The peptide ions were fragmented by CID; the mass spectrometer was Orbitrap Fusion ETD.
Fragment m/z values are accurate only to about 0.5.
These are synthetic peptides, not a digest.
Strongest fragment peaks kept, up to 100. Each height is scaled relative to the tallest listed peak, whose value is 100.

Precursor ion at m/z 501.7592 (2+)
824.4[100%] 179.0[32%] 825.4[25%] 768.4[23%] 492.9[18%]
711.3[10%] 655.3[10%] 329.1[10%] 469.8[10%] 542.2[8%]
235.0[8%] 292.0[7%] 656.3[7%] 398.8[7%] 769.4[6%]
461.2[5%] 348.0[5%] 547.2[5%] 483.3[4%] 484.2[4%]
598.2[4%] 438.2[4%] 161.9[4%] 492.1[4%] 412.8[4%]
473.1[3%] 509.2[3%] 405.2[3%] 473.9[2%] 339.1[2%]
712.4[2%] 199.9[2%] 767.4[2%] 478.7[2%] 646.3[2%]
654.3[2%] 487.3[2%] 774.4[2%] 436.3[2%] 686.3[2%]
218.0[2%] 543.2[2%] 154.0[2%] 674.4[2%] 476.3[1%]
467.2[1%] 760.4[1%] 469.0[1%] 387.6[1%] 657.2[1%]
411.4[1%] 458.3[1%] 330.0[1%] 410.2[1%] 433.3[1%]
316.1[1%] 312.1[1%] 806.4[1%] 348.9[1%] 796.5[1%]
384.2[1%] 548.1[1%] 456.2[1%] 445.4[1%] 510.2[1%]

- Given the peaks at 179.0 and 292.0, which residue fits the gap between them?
  Spacing 113.0 -> leucine or isoleucine (L/I), residue mass 113.1.

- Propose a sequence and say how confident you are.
  SM[Oxidation]ILHLLC[Carbamidomethyl] (confident, 99%)

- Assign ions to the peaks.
  161.9: y1-NH3
179.0: y1
235.0: b2
292.0: y2
348.0: b3
405.2: y3
461.2: b4
492.9: p-H2O++
542.2: y4
543.2: y4 13C
598.2: b5
655.3: y5
711.3: b6
712.4: b6 13C
768.4: y6
769.4: y6 13C
824.4: b7
825.4: b7 13C

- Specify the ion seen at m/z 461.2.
  m/z 461.2 represents b4, namely the first 4 residues (SMIL), charge 1+.

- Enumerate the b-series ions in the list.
  b2, b3, b4, b5, b6 and b7.

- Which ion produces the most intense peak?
  m/z 824.4 is identified as b7, representing the first 7 residues (SMILHLL), charge 1+.

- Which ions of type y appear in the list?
  y1, y2, y3, y4, y5 and y6.